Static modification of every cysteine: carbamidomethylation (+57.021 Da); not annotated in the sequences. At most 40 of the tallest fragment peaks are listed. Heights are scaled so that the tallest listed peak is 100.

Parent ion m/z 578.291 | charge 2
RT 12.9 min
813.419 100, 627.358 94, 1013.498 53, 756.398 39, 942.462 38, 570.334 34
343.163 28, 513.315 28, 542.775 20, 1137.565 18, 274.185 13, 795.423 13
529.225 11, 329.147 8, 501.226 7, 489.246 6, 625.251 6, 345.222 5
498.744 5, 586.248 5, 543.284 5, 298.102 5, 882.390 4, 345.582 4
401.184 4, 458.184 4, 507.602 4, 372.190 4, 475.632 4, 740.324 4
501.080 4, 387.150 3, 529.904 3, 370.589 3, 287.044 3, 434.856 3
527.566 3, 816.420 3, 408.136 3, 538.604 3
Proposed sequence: AAAEGEGGPAAVR - 0.99
Calculated monoisotopic mass: 1154.5680 Da; Explained intensity: 86%; Cleavages seen: 11 of 12; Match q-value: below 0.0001; Source protein: DNA-directed DNA polymerase (CCNA_03867, A0A0H3CCP5); Measured neutral mass: 1154.567 Da; Order taken from the database: V12-R13
Fragment annotation: 274.185 y_2 | 329.147 internal AAEG | 343.163 b_4 | 345.222 y_3 | 387.150 internal AEGE | 498.744 y_11-NH3²⁺ | 501.226 a_6 | 513.315 y_5 | 529.225 b_6 | 542.775 y_12²⁺ | 570.334 y_6 | 586.248 b_7 | 625.251 b_8-H2O | 627.358 y_7 | 740.324 b_9 | 756.398 y_8 | 795.423 y_9-H2O | 813.419 y_9 | 882.390 b_11 | 942.462 y_10 | 1013.498 y_11

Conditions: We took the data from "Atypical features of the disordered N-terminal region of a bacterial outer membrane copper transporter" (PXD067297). This one is from Caulobacter vibrioides NA1000. Sample conditions: strain: NA1000; medium: PYE. The digest was prepared with trypsin. Spectrometer: timsTOF Pro.